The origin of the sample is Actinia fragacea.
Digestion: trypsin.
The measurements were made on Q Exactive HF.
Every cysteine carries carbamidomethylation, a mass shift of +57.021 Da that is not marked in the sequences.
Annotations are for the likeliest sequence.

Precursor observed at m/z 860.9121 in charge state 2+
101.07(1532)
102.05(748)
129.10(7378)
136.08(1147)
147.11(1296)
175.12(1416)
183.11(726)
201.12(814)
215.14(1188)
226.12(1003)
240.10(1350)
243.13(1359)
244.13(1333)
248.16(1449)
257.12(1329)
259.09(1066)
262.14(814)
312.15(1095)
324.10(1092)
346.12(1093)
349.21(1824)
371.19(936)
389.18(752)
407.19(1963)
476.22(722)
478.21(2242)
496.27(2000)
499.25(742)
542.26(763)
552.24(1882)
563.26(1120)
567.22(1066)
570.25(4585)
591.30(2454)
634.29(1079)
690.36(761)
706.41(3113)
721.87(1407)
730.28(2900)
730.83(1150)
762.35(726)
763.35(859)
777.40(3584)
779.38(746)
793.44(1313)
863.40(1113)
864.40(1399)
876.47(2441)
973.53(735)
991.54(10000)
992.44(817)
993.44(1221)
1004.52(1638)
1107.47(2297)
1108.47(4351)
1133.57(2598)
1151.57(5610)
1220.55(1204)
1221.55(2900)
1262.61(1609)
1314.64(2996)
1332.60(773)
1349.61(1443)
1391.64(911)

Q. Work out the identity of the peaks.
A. 147.11 -> y1, 248.16 -> y2, 349.21 -> y3, 496.27 -> y4, 706.41 -> y6, 793.44 -> y7, 991.54 -> y9, 1151.57 -> y10, 1314.64 -> y11, 721.87 -> y12++, 779.38 -> y13++, 407.19 -> b3, 570.25 -> b4, 129.10 -> y1-H2O, 973.53 -> y9-H2O, 1133.57 -> y10-H2O, 389.18 -> b3-H2O, 552.24 -> b4-H2O, 542.26 -> a4, 244.13 -> int(DK), 324.10 -> int(YC), 567.22 -> int(DKYC), 136.08 -> imm(Y)

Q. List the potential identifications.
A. YDKYCPTSPLFTTK (99%)

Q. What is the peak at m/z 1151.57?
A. m/z 1151.57 = y10; the last 10 residues (CPTSPLFTTK), charge 1+.

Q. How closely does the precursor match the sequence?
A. Since the calculated m/z is 860.9162, the error works out to -4.7 ppm.